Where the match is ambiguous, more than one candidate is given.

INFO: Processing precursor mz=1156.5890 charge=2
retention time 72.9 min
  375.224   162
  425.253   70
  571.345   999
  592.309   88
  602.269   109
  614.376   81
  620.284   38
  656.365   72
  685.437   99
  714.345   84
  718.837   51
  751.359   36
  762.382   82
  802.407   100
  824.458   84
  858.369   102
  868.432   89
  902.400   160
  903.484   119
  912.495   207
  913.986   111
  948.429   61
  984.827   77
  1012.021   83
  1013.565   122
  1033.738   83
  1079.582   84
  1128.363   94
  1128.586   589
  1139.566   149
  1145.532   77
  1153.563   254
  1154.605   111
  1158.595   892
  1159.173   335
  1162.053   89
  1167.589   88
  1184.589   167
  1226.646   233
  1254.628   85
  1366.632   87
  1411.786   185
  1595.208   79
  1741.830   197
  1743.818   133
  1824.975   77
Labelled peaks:
- y3 +DLK, 375.224
- y5 +PV, 571.345
- y10, 1013.565
- y11 +D, 1128.586
- y14 +LAV, 1411.786
- y18^2, 912.495
- b11, 1184.589
- b17, 1741.830
- y18-H2O^2, 903.484
Proposed peptides: {"EMDLPDSILAVDGNSALPVDLK": "90%"}
Modified residues: none
Elemental formula: C100H166N24O36S
Monoisotopic mass: 2311.1617 Da
Error: +0.7 ppm
Share of listed intensity explained: 37%
Backbone bonds with an ion: 6 of 21
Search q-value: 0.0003
Protein match: Vacuolar-sorting protein BRO1 (BRO1, F4HXZ1)
Protein positions: 409-430
Taxon: Arabidopsis thaliana

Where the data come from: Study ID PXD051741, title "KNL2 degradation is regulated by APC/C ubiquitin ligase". Sample organism: Arabidopsis thaliana. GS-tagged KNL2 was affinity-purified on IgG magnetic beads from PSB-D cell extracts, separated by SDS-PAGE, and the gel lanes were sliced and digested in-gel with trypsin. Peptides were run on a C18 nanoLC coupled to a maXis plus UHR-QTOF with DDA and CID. Recorded for this sample: extract: IgG bead affinity purification, in-gel tryptic digest. The proteins had been digested by trypsin. Which instrument? maXis.